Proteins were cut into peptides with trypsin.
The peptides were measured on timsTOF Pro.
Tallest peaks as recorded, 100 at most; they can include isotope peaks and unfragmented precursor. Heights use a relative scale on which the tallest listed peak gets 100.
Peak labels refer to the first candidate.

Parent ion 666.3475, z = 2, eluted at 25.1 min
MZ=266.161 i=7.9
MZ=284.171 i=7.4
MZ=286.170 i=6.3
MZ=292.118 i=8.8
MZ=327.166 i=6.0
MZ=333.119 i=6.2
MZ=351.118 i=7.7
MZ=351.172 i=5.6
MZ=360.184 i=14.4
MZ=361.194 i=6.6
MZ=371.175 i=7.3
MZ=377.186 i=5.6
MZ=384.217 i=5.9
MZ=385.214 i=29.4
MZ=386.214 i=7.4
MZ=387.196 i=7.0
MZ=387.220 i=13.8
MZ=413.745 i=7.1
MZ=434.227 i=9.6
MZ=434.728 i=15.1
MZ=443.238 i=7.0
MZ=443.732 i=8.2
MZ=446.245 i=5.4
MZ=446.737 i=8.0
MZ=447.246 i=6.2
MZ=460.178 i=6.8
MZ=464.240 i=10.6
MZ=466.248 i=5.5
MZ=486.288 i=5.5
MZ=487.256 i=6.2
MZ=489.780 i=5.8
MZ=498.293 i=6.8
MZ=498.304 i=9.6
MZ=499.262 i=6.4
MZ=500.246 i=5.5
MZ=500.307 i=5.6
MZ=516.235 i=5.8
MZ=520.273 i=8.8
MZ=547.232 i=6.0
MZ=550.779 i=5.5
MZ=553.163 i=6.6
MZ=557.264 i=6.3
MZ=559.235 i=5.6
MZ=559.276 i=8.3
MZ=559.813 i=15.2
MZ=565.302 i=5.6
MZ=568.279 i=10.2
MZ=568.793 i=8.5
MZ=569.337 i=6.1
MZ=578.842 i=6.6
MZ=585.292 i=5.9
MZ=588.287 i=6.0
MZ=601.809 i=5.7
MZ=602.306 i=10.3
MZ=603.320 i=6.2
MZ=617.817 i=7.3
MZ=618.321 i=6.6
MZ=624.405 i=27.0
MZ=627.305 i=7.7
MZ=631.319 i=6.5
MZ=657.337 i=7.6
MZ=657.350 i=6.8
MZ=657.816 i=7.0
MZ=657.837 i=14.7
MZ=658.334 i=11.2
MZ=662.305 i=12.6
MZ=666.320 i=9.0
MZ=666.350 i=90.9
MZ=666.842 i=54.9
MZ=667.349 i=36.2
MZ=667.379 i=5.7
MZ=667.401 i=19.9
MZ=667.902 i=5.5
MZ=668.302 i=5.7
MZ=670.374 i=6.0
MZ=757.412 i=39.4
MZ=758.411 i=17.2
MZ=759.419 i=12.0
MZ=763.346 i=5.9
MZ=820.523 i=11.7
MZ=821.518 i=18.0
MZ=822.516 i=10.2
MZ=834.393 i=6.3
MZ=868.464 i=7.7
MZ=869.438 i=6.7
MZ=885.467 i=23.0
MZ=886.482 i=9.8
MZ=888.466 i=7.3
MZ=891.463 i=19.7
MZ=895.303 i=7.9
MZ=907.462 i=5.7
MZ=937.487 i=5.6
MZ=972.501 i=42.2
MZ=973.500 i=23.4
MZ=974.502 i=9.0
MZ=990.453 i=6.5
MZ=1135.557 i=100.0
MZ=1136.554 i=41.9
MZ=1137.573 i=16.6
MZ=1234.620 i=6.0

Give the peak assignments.
* 284.171 = y(2)
* 360.184 = b(3)
* 385.214 = y(3)
* 386.214 = y(3)+i
* 387.220 = internal-TALT
* 434.227 = y(8)-H2O^2
* 434.728 = y(8)-NH3^2
* 443.238 = y(8)^2
* 498.304 = y(4)
* 557.264 = b(5)-H2O
* 559.276 = y(10)-H2O^2
* 568.279 = y(10)^2
* 569.337 = y(5)
* 617.817 = y(11)^2
* 618.321 = y(11)^2+i
* 657.350 = precursor-H2O^2
* 657.837 = precursor-NH3^2
* 658.334 = precursor-NH3^2+i
* 662.305 = b(6)
* 670.374 = y(6)
* 757.412 = y(7)
* 758.411 = y(7)+i
* 759.419 = y(7)+2i
* 763.346 = b(7)
* 834.393 = b(8)
* 885.467 = y(8)
* 972.501 = y(9)
* 973.500 = y(9)+i
* 974.502 = y(9)+2i
* 1135.557 = y(10)
* 1136.554 = y(10)+i
* 1234.620 = y(11)

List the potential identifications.
PVYSQSTALTHK
Estimated confidence: high

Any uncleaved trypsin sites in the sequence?
None.

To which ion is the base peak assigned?
Identity of m/z 1135.557: y(10) - the last 10 residues (YSQSTALTHK), charge 1+.

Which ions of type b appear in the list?
b3, b6, b7 and b8.